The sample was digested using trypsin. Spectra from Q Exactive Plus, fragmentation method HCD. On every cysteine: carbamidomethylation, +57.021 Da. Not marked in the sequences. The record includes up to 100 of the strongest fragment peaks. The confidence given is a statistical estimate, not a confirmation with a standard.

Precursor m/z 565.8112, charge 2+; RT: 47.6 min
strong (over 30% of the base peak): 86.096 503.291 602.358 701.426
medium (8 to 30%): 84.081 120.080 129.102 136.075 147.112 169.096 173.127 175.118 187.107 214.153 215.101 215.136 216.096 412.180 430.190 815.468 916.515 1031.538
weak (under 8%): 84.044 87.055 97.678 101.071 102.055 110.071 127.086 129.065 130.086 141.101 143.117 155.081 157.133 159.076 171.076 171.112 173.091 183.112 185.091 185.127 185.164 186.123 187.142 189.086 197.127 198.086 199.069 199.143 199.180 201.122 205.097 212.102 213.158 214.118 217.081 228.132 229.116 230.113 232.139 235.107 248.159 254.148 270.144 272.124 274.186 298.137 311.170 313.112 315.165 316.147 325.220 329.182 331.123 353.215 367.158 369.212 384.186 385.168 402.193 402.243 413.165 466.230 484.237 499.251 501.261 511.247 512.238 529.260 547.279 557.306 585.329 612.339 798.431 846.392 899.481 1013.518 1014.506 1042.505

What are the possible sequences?
VDTNVVTQVR
Certainty: 99%

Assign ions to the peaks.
{"602.36": "y5", "503.29": "y4", "701.43": "y6", "215.10": "b2", "175.12": "y1", "815.47": "y7", "216.10": "int. TN", "916.52": "y8", "187.11": "a2", "1031.54": "y9", "430.19": "b4", "173.13": "int. VT-CO", "412.18": "b4-H2O", "529.26": "b5", "315.17": "int. TNV", "274.19": "y2", "402.24": "y3", "201.12": "int. VT", "84.04": "imm. Q-NH3", "217.08": "int. DT", "331.12": "int. DTN", "316.15": "b3", "186.12": "int. NV-CO", "101.07": "imm. Q", "298.14": "b3-H2O", "214.12": "int. NV", "413.17": "b4-NH3", "199.07": "int. DT-H2O", "198.09": "int. TN-H2O", "313.11": "int. DTN-H2O", "199.14": "int. VV", "87.06": "imm. N", "329.18": "int. VTQ", "212.10": "int. TQ-H2O", "228.13": "int. QV", "1014.51": "y9-NH3", "230.11": "int. TQ", "501.26": "a5", "511.25": "b5-H2O", "189.09": "int. DT-CO", "402.19": "a4", "585.33": "y5-NH3", "899.48": "y8-NH3", "311.17": "int. VTQ-H2O", "183.11": "int. VT-H2O"}

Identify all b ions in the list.
b2, b3, b4 and b5.